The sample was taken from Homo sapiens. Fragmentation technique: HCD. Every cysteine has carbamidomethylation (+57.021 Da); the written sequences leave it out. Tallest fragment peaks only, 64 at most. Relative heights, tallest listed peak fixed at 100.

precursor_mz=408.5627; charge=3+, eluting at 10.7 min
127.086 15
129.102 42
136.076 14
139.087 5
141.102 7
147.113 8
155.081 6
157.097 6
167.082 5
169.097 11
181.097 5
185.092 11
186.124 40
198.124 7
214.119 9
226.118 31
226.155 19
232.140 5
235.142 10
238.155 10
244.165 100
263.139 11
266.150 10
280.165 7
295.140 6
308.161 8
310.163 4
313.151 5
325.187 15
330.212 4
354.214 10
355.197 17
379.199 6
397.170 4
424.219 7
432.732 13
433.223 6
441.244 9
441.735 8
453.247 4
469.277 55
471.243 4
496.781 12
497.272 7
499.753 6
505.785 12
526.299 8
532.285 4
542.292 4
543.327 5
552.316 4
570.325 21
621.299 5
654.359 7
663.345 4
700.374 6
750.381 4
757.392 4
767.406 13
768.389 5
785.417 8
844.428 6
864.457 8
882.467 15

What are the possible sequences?
NVKPSQTPQPK
ID confidence: 99%
Runners-up: none found

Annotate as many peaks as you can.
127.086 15 ?
129.102 42 y1-18
136.076 14 ?
139.087 5 ?
141.102 7 ?
147.113 8 y1
155.081 6 ?
157.097 6 int(PS-28)
167.082 5 int(PS-18)
169.097 11 ?
181.097 5 ?
185.092 11 int(PS)
186.124 40 a2
198.124 7 int(PQ-28)
214.119 9 b2
226.118 31 int(PQ)
226.155 19 y2-18
232.140 5 ?
235.142 10 y4^2
238.155 10 ?
244.165 100 y2
263.139 11 ?
266.150 10 ?
280.165 7 ?
295.140 6 int(PSQ-18)
308.161 8 ?
310.163 4 ?
313.151 5 int(PSQ)
325.187 15 b3-17
330.212 4 ?
354.214 10 y3-18
355.197 17 y3-17
379.199 6 ?
397.170 4 ?
424.219 7 int(TPQP)
432.732 13 y8-18^2
433.223 6 y8-17^2
441.244 9 int(KPSQ)
441.735 8 y8^2
453.247 4 ?
469.277 55 y4
471.243 4 ?
496.781 12 y9-18^2
497.272 7 y9-17^2
499.753 6 ?
505.785 12 y9^2
526.299 8 b5
532.285 4 ?
542.292 4 ?
543.327 5 ?
552.316 4 y5-18
570.325 21 y5
621.299 5 ?
654.359 7 b6
663.345 4 ?
700.374 6 ?
750.381 4 ?
757.392 4 ?
767.406 13 y7-18
768.389 5 y7-17
785.417 8 y7
844.428 6 ?
864.457 8 y8-18
882.467 15 y8

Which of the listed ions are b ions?
b2, b5 and b6.